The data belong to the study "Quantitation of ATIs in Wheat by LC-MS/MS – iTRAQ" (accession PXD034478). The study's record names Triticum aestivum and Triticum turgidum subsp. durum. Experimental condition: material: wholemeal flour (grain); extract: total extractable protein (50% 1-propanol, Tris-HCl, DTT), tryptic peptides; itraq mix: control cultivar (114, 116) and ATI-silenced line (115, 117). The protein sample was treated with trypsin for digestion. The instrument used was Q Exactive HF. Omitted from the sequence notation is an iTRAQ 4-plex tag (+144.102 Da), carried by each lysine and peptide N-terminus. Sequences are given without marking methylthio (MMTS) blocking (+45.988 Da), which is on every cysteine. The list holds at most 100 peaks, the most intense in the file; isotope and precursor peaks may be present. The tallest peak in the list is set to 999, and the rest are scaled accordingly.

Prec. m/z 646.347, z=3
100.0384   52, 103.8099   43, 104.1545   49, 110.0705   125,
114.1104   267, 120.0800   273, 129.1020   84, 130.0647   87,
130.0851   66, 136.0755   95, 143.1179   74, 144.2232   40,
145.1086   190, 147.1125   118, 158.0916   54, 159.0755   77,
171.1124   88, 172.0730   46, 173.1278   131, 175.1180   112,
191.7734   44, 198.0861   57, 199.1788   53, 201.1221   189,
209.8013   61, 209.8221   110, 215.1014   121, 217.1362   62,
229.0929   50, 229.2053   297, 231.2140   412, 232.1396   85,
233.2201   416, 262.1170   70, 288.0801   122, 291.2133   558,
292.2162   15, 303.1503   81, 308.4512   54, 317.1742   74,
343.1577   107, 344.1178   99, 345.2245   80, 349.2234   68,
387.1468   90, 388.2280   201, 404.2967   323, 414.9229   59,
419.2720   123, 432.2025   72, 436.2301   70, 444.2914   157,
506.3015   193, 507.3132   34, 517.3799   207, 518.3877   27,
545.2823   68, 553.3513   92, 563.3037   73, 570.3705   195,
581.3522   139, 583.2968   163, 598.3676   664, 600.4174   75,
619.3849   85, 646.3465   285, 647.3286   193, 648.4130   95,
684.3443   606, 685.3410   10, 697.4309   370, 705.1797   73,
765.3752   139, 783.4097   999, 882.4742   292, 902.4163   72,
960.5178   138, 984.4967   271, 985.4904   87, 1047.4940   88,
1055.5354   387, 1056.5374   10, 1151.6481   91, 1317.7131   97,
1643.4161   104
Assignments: y(1) +R at 175.1180, y(3) +NF at 436.2301, y(4) +F at 583.2968, y(5) +T at 684.3443, y(6) +V at 783.4097, y(7) +V at 882.4742, b(1) +S at 232.1396, b(3) +VG at 388.2280, b(5) +PI at 598.3676, b(6) +V at 697.4309, b(9) +DGD at 984.4967, b(10) +A at 1055.5354, y(1)-NH3 at 158.0916, a(5) at 570.3705, prec+++ at 646.3465, internal DGD at 288.0801, internal GDAV at 343.1577, internal VDGD at 387.1468, imm(F) at 120.0800, whole tag at 145.1086, tag reporter at 114.1104, b(10) M+1 at 1056.5374
Putative IDs:
  SVGPIVDGDAVVTFNFR: 99%
Formula: C85[13C]3H137N22[15N]O26; Calculated mass: 1936.0176 Da; Share of listed intensity explained: 45%; Observed mass: 1936.019 Da; Residues the ladder does not order: V2-G3, P4-I5, D7-D9, N15-F16